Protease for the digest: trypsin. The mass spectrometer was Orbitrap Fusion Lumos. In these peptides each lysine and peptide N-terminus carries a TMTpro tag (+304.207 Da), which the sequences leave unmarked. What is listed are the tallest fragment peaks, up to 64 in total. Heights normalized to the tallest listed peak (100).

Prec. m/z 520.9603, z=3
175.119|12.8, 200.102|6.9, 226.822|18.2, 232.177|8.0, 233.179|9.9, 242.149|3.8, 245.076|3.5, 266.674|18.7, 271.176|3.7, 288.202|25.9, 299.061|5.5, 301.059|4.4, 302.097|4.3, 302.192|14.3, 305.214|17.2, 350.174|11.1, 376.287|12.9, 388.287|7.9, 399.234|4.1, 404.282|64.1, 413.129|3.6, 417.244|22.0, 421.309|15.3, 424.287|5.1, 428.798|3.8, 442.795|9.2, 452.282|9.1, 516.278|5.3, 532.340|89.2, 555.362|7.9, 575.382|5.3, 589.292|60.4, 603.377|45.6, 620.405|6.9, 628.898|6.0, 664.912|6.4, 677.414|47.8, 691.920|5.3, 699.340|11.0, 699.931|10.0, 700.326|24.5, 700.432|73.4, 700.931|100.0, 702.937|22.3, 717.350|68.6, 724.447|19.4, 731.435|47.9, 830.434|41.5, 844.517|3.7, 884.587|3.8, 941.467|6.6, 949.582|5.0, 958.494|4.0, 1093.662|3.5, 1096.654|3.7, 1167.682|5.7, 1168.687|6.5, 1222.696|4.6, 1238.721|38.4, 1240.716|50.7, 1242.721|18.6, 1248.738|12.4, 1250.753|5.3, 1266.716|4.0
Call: VQAQIQGDEIR
Estimated confidence: very strong
Other possibilities: -
PTMs: only the fixed ones; Molecular formula: C60[13C]7H114N18[15N]2O22; Matched intensity: 50%; Cleavages seen: 9 of 10; Measured neutral mass: 1559.859 Da
Peak assignments: y1 (175.119) | y2 (288.202) | y3 (417.244) | y5 (589.292) | y6 (717.350) | y7 (830.434) | y8 (958.494) | b1 (404.282) | b2 (532.340) | b3 (603.377) | b4 (731.435) | b5 (844.517) | y2-NH3 (271.176) | y3-H2O (399.234) | y6-H2O (699.340) | y6-NH3 (700.326) | y6-H2O++ (350.174) | y8-NH3 (941.467) | a1 (376.287) | a3 (575.382) | int QA (200.102) | int QI (242.149) | int DE (245.076) | int GDE (302.097) | intact tag (305.214)